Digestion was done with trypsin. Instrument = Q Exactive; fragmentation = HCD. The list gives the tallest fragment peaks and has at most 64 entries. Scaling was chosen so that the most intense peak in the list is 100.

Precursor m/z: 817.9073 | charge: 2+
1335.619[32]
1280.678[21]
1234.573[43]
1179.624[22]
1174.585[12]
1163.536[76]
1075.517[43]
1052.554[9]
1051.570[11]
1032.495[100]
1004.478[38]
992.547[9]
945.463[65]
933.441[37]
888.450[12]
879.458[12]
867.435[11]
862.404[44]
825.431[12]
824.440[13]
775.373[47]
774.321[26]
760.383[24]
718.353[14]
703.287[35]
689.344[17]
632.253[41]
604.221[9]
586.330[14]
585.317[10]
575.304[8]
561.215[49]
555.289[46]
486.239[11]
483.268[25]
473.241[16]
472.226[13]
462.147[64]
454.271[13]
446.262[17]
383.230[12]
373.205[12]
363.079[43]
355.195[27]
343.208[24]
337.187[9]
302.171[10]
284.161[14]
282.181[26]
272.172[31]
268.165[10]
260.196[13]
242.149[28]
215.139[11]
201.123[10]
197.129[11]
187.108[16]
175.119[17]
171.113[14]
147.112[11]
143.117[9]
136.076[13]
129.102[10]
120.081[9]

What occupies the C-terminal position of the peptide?
The residue is lysine (K).

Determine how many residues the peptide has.
Peptide length = 16 residues.

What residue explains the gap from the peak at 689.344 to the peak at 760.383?
The gap equals 71.039 and corresponds to alanine (A), which has a residue mass of 71.037.

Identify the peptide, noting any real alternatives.
VSLTAMSGQANEGELK, 0.99

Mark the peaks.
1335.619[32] [y13]
1280.678[21] [?]
1234.573[43] [y12]
1179.624[22] [?]
1174.585[12] [?]
1163.536[76] [y11]
1075.517[43] [?]
1052.554[9] [?]
1051.570[11] [?]
1032.495[100] [y10]
1004.478[38] [?]
992.547[9] [?]
945.463[65] [y9]
933.441[37] [?]
888.450[12] [y8]
879.458[12] [?]
867.435[11] [?]
862.404[44] [?]
825.431[12] [?]
824.440[13] [?]
775.373[47] [?]
774.321[26] [?]
760.383[24] [y7]
718.353[14] [?]
703.287[35] [?]
689.344[17] [y6]
632.253[41] [?]
604.221[9] [?]
586.330[14] [?]
585.317[10] [?]
575.304[8] [y5]
561.215[49] [?]
555.289[46] [?]
486.239[11] [?]
483.268[25] [?]
473.241[16] [?]
472.226[13] [?]
462.147[64] [?]
454.271[13] [b5-H2O]
446.262[17] [y4]
383.230[12] [b4-H2O]
373.205[12] [internal-SLTA]
363.079[43] [?]
355.195[27] [?]
343.208[24] [?]
337.187[9] [?]
302.171[10] [internal-SLT]
284.161[14] [internal-SLT-H2O]
282.181[26] [b3-H2O]
272.172[31] [?]
268.165[10] [?]
260.196[13] [y2]
242.149[28] [?]
215.139[11] [?]
201.123[10] [?]
197.129[11] [?]
187.108[16] [b2]
175.119[17] [?]
171.113[14] [?]
147.112[11] [y1]
143.117[9] [?]
136.076[13] [?]
129.102[10] [y1-H2O]
120.081[9] [?]
Further peaks fit a co-eluting peptide: VAALTGAQVNNLPNPR/2 at m/z 817.95, with 171.11 -> b2; 175.12 -> y1; 242.15 -> b3; 272.17 -> y2; 483.27 -> y4; 824.44 -> y7; 1051.57 -> y9; 1179.62 -> y11; 1280.68 -> y12